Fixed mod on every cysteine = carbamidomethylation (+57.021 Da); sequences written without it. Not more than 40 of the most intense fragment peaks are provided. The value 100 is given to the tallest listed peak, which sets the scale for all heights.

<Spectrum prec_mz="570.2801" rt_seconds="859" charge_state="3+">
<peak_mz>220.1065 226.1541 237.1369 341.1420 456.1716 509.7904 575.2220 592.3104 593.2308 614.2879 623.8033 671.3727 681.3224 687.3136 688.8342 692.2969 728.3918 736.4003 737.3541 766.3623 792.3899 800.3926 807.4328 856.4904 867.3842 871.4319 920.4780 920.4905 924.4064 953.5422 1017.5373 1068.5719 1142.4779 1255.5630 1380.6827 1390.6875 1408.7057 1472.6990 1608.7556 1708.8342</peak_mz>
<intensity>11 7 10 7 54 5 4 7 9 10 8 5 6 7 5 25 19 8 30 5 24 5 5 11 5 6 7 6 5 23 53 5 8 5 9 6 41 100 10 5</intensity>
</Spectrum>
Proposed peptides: {"VHPENDPKGEGM[+15.9949]AIAK": "strong, 90%"}
Modifications: oxidation on M12
Formula: C72H117N21O25S
Monoisotopic mass: 1707.8250 Da
Precursor error: -3.8 ppm
Share of listed intensity explained: 70%
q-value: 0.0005
From protein: Ketol-acid reductoisomerase (NADP(+)) (ilvC, P58256)
Position in protein: 177-192
Taxon: Escherichia coli
Residues the ladder does not order: V1-H2, P3-E4, N5-D6, G9-K16
Labelled peaks:
y8 792.3899
y9 920.4905
y10 1017.5373
y12++ 623.8033
y14 1472.6990
b2 237.1369
b6 692.2969
y7-CH4SO 671.3727
y8-CH4SO 728.3918
y9-CH4SO 856.4904
y10-CH4SO 953.5422
y11-CH4SO 1068.5719
y14-CH4SO 1408.7057
prec 1708.8342
internal-PK 226.1541
internal-PEN 341.1420
internal-PEND 456.1716
internal-PENDPK 681.3224

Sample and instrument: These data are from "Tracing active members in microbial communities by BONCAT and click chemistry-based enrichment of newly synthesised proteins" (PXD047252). Organisms in this study: Saccharomyces cerevisiae and Escherichia coli str. K-12 substr. W3110. Sample details: extract: newly synthesised protein eluate (amino acid-blocked streptavidin beads). The peptides come from proteins digested with trypsin. The instrument in this experiment was Bruker Daltonics timsTOF series.